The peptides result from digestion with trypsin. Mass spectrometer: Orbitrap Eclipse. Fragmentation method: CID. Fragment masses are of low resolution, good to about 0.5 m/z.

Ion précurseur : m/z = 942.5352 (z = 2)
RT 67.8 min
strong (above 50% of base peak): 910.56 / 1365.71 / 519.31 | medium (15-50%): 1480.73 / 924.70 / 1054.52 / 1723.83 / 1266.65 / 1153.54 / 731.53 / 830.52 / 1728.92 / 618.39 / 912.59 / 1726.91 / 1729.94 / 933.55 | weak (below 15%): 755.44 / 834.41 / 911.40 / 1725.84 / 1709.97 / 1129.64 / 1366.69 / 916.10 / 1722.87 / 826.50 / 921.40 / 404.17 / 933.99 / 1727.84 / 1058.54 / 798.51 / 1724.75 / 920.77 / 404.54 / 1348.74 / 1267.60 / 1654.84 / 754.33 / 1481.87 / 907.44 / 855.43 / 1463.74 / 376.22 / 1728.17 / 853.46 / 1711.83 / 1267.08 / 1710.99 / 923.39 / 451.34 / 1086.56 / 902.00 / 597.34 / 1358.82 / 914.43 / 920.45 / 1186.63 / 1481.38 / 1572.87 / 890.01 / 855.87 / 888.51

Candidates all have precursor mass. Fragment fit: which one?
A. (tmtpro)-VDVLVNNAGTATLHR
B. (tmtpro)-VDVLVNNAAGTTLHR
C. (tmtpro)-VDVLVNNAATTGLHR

A, i.e. (tmtpro)-VDVLVNNAGTATLHR. The matched b and y ions number 20 for A, 18 for B and 17 for C.

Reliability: 0.99
Interpreted peaks:
ion	m/z
a1	376.22
b1	404.17
b2	519.31
y5	597.34
b3	618.39
b4	731.53
y7	755.44
y8	826.50
b5	830.52
b14²⁺	855.43
y9-NH3	923.39
prec-H2O²⁺	933.55
y10	1054.52
b7	1058.54
b8	1129.64
y11	1153.54
b9	1186.63
y12	1266.65
y13-NH3	1348.74
b11	1358.82
y13	1365.71
y13 iso1	1366.69
y14-NH3	1463.74
y14	1480.73
b13	1572.87
b14	1709.97
b14 iso1	1710.99